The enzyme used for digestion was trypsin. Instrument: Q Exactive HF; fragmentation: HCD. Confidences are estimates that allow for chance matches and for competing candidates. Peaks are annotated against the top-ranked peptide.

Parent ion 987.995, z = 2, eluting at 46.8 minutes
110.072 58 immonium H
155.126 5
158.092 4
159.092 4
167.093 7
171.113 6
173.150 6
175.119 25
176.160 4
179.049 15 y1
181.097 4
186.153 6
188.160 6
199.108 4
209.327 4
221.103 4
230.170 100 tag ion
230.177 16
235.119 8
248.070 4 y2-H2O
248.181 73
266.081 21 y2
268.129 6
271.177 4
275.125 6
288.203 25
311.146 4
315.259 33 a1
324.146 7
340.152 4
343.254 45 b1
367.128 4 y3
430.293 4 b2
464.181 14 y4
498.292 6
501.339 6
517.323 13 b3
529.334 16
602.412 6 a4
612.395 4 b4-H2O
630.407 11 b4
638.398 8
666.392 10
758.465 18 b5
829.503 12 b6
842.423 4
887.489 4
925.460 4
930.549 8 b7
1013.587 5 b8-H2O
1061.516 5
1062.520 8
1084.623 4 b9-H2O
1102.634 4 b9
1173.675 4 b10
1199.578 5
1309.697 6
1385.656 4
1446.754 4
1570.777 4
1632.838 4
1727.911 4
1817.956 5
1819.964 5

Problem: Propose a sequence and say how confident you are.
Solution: (tmt)-ISSIQATTAAGSGHPTSC(cam) [firm]

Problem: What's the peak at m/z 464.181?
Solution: The peak at m/z 464.181 is y4: the last 4 residues (PTSC), charge 1+.

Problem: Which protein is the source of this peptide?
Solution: Transketolase (TKT, P29401), residues 24 to 41.